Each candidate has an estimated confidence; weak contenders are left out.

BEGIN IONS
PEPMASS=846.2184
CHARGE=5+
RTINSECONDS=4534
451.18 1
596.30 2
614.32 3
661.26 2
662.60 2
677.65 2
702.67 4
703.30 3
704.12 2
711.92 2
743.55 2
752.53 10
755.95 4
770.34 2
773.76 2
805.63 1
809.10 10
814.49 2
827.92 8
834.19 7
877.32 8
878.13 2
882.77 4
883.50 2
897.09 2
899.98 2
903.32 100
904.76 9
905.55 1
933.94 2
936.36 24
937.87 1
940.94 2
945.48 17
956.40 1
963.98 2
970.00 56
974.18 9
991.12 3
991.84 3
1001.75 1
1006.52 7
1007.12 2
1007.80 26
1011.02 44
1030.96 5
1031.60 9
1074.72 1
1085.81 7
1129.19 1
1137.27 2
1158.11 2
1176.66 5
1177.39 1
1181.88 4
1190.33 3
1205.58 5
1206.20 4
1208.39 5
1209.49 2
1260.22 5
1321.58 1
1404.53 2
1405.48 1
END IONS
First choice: TSFDYSGSEYAITVPERDEVDIVDMEDIFKIPHLPAK [0.90]
Chemical formula: C190H288N44O63S
Monoisotopic mass: 4226.0406 Da
Share of listed intensity explained: 44%
Bonds covered: 7 of 36
Precursor neutral mass: 4226.056 Da
Residues whose order the peaks leave open: T1-E9, T13-V20, D21-I22, V23-F29, K30-K37
Fragment assignments:
y14(2+) or y21(3+): 827.92
y15(2+): 877.32
y8: 903.32
y25(3+): 970.00
b9: 974.18
y17(2+): 991.12
y18-18(2+): 1031.60
b10: 1137.27
b11-18: 1190.33
b11: 1208.39
b11+i: 1209.49
b13-18: 1404.53
b13-18+i: 1405.48

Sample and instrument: The sample under study is from Magallana gigas. Experimental condition: material: gill mitochondria. Proteins were subjected to digestion with trypsin. The spectra were recorded with CID fragmentation. The fragment scans are low resolution (about ±0.5 m/z).